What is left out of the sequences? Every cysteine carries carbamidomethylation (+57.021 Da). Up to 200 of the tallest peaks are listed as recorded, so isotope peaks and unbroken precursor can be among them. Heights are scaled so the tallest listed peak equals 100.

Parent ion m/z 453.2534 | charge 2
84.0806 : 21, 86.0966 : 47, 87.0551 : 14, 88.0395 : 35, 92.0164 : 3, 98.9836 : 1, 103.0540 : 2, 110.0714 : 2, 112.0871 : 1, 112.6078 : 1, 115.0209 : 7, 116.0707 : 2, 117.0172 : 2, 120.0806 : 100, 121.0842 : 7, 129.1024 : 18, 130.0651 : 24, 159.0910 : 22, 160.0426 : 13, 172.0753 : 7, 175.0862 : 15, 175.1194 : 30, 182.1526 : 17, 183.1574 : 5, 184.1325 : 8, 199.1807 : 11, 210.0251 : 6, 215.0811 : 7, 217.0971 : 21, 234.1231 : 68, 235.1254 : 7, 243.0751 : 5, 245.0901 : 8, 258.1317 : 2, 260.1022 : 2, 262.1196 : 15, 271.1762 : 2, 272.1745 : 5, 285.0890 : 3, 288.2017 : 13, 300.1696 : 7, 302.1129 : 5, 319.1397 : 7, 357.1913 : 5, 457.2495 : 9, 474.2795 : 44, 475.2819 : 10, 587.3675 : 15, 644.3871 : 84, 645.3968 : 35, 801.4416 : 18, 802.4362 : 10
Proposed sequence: NFGIWLR
Chance of being right: 99%
Elemental formula: C44H64N12O9
Error: +0.4 ppm
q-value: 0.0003
From protein: Large ribosomal subunit protein eL20 (Rpl18a, P62717)
Taxon: Mus musculus
Observed mass: 904.492 Da
Order not fixed by the main ion series: N1-F2
Annotated peaks: immonium L/I = 86.10, a1 = 87.06, immonium R-NH3 = 112.09, immonium F = 120.08, immonium F isotope = 121.08, immonium W = 159.09, y1 = 175.12, a2 = 234.12, a2 isotope = 235.13, b2-NH3 = 245.09, b2 = 262.12, y2-NH3 = 271.18, IW-CO internal = 272.17, y2 = 288.20, IW internal = 300.17, b3-NH3 = 302.11, b3 = 319.14, GIW internal = 357.19, y3-NH3 = 457.25, y3 = 474.28, y3 isotope = 475.28, y4 = 587.37, y5 = 644.39

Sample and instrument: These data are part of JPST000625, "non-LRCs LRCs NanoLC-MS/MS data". Organism(s): Mus musculus. The sample: material: neural progenitor cells (CD133+CD24–), lateral ganglionic eminence; genotype: Tet-on H2B-GFP transgenic; treatment: doxycycline pulse at E9.5; time: embryonic day 17.5. Digested with trypsin. What were the spectra measured on? Q Exactive.